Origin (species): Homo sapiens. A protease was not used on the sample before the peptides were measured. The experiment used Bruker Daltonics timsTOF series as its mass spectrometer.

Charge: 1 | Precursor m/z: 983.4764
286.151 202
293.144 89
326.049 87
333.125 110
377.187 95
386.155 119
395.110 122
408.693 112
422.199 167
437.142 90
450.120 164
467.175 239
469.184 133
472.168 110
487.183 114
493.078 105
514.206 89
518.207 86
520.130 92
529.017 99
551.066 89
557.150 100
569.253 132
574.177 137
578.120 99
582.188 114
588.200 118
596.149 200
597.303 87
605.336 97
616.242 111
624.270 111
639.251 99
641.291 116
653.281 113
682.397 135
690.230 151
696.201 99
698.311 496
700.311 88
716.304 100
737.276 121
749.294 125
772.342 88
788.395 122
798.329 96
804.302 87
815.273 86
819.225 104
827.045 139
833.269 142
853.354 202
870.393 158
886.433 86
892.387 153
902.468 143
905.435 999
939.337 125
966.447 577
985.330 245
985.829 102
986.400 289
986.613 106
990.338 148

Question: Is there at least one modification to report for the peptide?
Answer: None to report.

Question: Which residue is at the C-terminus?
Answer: L/I, that is, leucine or isoleucine.

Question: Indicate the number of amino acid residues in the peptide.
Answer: Number of residues: 9.

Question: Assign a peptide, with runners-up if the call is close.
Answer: REGPEEPGL (strong) / LGSLYAMTQ (very weak)

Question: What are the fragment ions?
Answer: b2 286.151, b4-H2O 422.199, b5 569.253, y6 641.291, b6 698.311, precursor-NH3 966.447